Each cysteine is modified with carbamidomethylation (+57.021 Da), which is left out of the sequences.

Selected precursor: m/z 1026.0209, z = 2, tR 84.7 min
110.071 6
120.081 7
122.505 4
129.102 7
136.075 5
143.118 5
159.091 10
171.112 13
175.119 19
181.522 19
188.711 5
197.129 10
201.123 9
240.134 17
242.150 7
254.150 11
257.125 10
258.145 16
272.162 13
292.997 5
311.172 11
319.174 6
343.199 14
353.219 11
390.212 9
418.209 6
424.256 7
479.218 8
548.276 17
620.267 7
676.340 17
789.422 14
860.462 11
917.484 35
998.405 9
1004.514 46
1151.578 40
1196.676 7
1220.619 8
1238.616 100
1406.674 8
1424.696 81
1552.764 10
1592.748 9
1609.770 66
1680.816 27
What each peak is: 175.12 = y1 | 319.17 = y3 | 390.21 = y4 | 548.28 = y6 | 676.34 = y7 | 789.42 = y8 | 860.46 = y9 | 917.48 = y10 | 1004.51 = y11 | 1151.58 = y12 | 1238.62 = y13 | 1424.70 = y14 | 1552.76 = y15 | 1609.77 = y16 | 1680.82 = y17 | 171.11 = b2 | 258.15 = b3 | 1220.62 = y13-H2O | 1406.67 = y14-H2O | 1592.75 = y16-NH3 | 240.13 = b3-H2O | 353.22 = b4-H2O | 424.26 = b5-H2O | 143.12 = a2 | 201.12 = int(SL) | 242.15 = int(LQ) | 254.15 = int(ASL-H2O) | 257.13 = int(AGQ) | 272.16 = int(ASL) | 343.20 = int(ASLA) | 120.08 = F immonium | 159.09 = W immonium
First choice: VASLAGQWSFSGALQGTAGSR (confidence 99%)
Modified residues: none
Molecular formula: C89H139N27O29
Calculated mass: 2050.0232 Da
Precursor error: +2.0 ppm
Bond coverage: 17 of 20
Neutral mass: 2050.027 Da
Order taken from the database: V1-A2, G16-T17, G19-S20

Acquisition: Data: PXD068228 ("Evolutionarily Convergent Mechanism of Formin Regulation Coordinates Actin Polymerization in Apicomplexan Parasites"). The sample under study is from Toxoplasma gondii ME49. Sample details: strain: ME49; extract: in-gel tryptic digest. Enzyme used for proteolysis: trypsin. Spectra were acquired on Orbitrap Eclipse.